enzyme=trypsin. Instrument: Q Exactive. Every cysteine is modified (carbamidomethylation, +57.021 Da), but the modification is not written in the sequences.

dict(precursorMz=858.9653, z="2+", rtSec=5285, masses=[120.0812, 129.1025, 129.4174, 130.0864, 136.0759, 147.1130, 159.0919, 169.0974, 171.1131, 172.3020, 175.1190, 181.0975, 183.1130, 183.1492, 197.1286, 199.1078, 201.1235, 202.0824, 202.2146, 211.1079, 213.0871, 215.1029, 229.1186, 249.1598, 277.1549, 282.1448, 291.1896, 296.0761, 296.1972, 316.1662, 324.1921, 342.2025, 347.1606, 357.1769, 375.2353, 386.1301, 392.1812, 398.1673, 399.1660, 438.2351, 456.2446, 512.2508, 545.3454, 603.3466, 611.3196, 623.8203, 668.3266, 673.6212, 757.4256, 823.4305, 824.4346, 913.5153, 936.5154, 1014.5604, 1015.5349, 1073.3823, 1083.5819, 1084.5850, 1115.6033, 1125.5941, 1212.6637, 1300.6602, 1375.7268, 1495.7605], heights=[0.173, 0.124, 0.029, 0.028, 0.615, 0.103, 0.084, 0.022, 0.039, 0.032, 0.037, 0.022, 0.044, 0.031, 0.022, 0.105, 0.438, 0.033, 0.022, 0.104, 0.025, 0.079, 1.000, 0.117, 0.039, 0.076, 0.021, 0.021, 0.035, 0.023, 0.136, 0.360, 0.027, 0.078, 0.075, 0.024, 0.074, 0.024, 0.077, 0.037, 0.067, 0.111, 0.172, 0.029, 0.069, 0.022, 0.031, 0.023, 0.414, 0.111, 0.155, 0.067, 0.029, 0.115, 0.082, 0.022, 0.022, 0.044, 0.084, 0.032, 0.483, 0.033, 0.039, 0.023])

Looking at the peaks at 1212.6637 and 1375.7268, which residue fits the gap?
Gap: 163.0631 | Match: tyrosine (Y) | Residue mass: 163.0633

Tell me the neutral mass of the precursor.
It is 1715.916 Da, since (m/z − 1.00728) × 2 gives that value.

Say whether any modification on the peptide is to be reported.
No, none.

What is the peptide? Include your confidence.
* EVIYPTTGVPDWLVK (99%)

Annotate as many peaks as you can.
  129.1025 y(1)-18
  130.0864 y(1)-17
  136.0759 immonium Y
  147.1130 y(1)
  159.0919 immonium W
  171.1131 int PT-28
  181.0975 int PT-18
  197.1286 int VP
  199.1078 int PT
  201.1235 a(2)
  211.1079 b(2)-18
  213.0871 int PD
  229.1186 b(2)
  249.1598 int IY-28
  277.1549 int IY
  324.1921 b(3)-18
  342.2025 b(3)
  357.1769 int PTTG
  399.1660 int PDW
  456.2446 int PTTGV
  512.2508 int PDWL
  545.3454 y(4)
  611.3196 int PDWLV
  757.4256 y(6)
  913.5153 y(8)
  1014.5604 y(9)
  1115.6033 y(10)
  1212.6637 y(11)
  1375.7268 y(12)

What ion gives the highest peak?
Ion b(2) is the peak at m/z 229.1186: the first 2 residues (EV), charge 1+.

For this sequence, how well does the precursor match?
m/z calculated: 858.9640. Resulting error: +1.5 ppm.

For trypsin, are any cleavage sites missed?
No, none.

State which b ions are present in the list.
b2 and b3.